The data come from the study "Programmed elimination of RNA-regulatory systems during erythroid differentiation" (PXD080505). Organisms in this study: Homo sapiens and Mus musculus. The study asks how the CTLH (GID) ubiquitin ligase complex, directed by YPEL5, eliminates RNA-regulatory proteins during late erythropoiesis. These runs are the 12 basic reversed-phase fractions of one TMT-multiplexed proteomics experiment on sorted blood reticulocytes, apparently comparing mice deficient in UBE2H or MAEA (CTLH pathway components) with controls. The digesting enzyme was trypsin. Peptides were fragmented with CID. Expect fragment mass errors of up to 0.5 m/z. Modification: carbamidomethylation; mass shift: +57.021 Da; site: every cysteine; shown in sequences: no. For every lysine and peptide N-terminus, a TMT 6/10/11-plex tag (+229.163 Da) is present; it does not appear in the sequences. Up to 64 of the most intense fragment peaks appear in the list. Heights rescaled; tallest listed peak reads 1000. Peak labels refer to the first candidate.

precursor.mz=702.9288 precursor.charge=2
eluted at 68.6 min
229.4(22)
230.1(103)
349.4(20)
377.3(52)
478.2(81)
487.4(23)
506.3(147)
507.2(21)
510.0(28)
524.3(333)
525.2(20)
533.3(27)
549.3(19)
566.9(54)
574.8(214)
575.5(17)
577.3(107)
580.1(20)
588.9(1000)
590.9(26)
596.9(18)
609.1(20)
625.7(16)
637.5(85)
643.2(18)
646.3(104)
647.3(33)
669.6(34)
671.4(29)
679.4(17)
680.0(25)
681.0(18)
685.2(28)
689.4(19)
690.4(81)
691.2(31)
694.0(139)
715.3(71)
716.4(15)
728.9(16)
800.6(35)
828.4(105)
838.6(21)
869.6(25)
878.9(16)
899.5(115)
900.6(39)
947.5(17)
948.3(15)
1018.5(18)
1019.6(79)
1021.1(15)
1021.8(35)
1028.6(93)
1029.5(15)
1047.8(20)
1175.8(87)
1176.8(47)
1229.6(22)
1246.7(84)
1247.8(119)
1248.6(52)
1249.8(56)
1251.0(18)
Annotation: 715.3 is y4; 828.4 is y5; 899.5 is y6; 1028.6 is y7; 377.3 is b1; 506.3 is b2; 577.3 is b3; 690.4 is b4; 524.3 is b5++; 588.9 is b6++; 637.5 is b7++; 478.2 is a2; 549.3 is a3; 1019.6 is a5; 694.0 is precursor-H2O++; 507.2 is b2 M+1; 691.2 is b4 M+1; 716.4 is y4 M+1; 900.6 is y6 M+1; 1029.5 is y7 M+1
Top candidate: FEALKEPL
P(correct): 0.99
Modifications: only the fixed ones | Error: +0.0 ppm | Intensity explained: 61% | Bonds covered: 7 of 7 | Termini: one end was not made by the enzyme